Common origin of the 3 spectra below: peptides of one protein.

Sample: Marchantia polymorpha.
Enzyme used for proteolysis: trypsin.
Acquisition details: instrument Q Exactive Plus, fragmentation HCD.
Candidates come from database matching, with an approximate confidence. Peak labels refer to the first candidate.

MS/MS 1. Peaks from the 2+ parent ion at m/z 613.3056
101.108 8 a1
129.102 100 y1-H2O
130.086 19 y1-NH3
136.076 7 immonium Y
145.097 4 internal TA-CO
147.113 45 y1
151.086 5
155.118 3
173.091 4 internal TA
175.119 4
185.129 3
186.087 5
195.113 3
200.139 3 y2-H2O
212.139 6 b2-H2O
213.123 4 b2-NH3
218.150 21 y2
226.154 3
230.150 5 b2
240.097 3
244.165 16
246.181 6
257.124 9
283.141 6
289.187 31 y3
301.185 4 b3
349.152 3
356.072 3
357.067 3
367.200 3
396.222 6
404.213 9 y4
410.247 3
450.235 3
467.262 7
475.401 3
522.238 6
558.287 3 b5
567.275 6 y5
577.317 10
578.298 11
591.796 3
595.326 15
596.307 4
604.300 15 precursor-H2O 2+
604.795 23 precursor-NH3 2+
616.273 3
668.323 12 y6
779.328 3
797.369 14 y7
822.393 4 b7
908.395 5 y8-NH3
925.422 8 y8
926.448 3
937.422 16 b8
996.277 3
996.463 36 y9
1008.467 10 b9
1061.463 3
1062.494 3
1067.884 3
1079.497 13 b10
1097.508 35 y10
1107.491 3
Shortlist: {"KTAQETYDAAK": 0.99}

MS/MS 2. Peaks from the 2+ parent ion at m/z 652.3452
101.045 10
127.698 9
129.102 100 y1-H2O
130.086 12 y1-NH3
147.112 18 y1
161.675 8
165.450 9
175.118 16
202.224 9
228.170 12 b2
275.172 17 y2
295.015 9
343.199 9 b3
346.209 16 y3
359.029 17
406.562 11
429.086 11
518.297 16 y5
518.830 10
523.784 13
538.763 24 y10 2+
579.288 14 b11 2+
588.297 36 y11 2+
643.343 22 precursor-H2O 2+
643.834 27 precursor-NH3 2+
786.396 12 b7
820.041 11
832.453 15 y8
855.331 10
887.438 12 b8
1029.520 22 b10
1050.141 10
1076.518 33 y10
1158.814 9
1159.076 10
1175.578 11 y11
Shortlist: {"KVDEAKDTAAQK": 0.99}

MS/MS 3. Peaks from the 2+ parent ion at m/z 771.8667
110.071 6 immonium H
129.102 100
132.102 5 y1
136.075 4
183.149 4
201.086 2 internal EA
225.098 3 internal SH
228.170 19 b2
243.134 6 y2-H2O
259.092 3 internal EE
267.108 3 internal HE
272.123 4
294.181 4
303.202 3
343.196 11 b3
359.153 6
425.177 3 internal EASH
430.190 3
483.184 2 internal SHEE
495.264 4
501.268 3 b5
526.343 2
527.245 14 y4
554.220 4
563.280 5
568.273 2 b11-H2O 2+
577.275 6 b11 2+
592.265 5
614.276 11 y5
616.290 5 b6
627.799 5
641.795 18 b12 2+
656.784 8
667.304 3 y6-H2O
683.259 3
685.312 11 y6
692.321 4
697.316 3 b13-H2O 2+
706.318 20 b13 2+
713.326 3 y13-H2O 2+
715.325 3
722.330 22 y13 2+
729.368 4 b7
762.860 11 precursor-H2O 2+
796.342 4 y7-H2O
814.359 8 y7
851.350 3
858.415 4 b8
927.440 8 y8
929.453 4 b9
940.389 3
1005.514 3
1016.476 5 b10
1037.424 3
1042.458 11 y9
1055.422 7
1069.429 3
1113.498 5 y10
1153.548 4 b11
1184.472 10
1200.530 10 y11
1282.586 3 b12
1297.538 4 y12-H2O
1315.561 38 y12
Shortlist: {"VKDSADLEASHEEL": 0.99}

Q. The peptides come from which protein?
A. Uncharacterized protein (Mp_5g23710, A0AAF6BLK4).

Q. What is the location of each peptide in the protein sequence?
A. KVDEAKDTAAQK (90-101), KTAQETYDAAK (253-263), VKDSADLEASHEEL (306-319).

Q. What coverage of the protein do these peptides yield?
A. 37/319 residues (12%).